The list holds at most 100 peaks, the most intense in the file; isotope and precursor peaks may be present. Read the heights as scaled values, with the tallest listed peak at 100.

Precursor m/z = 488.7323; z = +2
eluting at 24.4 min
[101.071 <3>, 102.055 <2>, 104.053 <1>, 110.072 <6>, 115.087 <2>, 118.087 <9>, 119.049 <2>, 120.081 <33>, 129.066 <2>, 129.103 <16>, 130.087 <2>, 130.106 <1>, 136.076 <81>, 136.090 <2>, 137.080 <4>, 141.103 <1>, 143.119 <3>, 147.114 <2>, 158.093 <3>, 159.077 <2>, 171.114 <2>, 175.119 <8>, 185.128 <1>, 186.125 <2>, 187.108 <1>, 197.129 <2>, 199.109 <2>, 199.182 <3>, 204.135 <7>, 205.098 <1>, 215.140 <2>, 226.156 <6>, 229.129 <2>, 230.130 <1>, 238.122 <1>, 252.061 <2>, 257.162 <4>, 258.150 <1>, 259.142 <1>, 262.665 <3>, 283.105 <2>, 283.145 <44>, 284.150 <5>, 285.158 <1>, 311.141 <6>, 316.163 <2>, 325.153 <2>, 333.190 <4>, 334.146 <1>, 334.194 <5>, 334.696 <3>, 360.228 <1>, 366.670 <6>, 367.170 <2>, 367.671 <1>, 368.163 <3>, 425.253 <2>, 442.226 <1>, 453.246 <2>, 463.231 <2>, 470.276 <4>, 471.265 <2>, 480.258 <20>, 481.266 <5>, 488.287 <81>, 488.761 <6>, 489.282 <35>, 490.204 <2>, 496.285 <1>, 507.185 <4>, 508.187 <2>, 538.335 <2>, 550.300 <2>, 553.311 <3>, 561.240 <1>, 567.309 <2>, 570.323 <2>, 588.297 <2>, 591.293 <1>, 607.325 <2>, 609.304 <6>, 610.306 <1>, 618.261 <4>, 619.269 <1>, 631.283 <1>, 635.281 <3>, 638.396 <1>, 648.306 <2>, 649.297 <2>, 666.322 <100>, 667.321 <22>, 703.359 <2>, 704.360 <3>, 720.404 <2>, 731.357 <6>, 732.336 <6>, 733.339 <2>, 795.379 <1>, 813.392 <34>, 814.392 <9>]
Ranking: {"YFGEFGTR": "99%"}
Chemical formula: C46H61N11O13; Matched intensity: 57%; Bonds covered: 6 of 7; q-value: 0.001; Precursor neutral mass: 975.450 Da; Order taken from the database: G6-T7
What each peak is: 175.119: y1; 333.190: y3; 480.258: y4; 609.304: y5; 666.322: y6; 813.392: y7; 311.141: b2; 368.163: b3; 158.093: y1-NH3; 259.142: y2-NH3; 316.163: y3-NH3; 463.231: y4-NH3; 591.293: y5-H2O; 649.297: y6-NH3; 325.153: y6-NH3^2+; 795.379: y7-H2O; 283.145: a2; 159.077: GT internal; 205.098: FG internal; 102.055: Imm-E; 120.081: Imm-F; 136.076: Imm-Y; 137.080: Imm-Y 13C; 284.150: a2 13C; 481.266: y4 13C; 610.306: y5 13C; 667.321: y6 13C; 814.392: y7 13C

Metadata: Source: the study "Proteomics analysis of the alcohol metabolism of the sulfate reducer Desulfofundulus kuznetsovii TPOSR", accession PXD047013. The sample was prepared from Desulfofundulus sp. TPOSR. The sample: strain: TPOSR (DSM 110707); genome: GCF_011393055.1; material: cells; treatment: lactate (20 mM) as electron donor; time: mid-exponential phase. enzyme=trypsin. Spectra were acquired by HCD fragmentation; the instrument was Orbitrap Exploris 480.